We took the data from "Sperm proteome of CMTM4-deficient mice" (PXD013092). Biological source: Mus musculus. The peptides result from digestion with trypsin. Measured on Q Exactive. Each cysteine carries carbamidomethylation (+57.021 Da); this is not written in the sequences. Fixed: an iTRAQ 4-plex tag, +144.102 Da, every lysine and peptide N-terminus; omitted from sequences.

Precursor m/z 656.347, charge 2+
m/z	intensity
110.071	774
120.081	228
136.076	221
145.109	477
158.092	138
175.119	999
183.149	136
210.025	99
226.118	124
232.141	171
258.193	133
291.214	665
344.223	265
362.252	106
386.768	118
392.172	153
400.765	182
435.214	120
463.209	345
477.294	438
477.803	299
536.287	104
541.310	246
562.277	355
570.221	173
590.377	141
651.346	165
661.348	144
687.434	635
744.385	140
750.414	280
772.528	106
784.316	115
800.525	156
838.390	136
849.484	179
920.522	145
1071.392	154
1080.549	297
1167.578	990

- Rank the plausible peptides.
  SCAVVTFIDR, probability 99%

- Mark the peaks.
  175.12 (y1) | 651.35 (y5) | 750.41 (y6) | 849.48 (y7) | 920.52 (y8) | 1080.55 (y9) | 232.14 (b1) | 392.17 (b2) | 463.21 (b3) | 562.28 (b4) | 661.35 (b5) | 158.09 (y1-NH3) | 744.39 (b6-H2O) | 435.21 (a3) | 120.08 (immonium F) | 145.11 (intact tag)

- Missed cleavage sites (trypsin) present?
  Count: 0.

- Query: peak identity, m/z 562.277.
  The peak at m/z 562.277 comes from b4, that is, the first 4 residues (SCAV), charge 1+.

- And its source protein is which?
  Disintegrin and metalloproteinase domain-containing protein 29 (Adam29, Q811Q4), residues 318 to 327.

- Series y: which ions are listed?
  y1, y5, y6, y7, y8 and y9.